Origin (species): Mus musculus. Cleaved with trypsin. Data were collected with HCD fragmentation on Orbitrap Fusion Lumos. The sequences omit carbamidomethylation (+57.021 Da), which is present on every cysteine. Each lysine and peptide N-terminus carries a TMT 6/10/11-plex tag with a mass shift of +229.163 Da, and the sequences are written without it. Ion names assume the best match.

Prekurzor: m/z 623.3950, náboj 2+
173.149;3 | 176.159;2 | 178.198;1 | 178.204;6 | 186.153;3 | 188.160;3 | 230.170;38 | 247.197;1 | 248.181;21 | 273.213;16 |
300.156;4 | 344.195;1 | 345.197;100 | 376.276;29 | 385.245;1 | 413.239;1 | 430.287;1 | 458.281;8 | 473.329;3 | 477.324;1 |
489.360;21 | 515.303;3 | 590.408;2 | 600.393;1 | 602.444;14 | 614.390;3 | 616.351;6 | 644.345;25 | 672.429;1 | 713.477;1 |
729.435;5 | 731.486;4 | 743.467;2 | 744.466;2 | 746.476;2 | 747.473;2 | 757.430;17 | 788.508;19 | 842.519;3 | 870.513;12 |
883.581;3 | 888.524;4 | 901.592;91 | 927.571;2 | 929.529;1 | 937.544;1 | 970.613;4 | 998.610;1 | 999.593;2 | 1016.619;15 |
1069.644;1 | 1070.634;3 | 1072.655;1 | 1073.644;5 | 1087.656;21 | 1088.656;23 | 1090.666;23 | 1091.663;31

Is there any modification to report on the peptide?
Yes, this peptide has deamidation on N1.

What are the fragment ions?
376.276 [y1], 489.360 [y2], 602.444 [y3], 731.486 [y4], 788.508 [y5], 901.592 [y6], 345.197 [b1], 458.281 [b2], 515.303 [b3], 644.345 [b4], 757.430 [b5], 870.513 [b6], 713.477 [y4-H2O], 883.581 [y6-H2O], 430.287 [a2], 616.351 [a4], 729.435 [a5], 842.519 [a6], 614.390 [p-H2O^2], 300.156 [int LGE], 413.239 [int LGEI], 230.170 [tag ion]

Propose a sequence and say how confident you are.
N[Deamidated]LGEILK (98%)

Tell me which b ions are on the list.
b1, b2, b3, b4, b5 and b6.

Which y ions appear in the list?
y1, y2, y3, y4, y5 and y6.

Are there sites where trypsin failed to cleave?
The peptide contains none.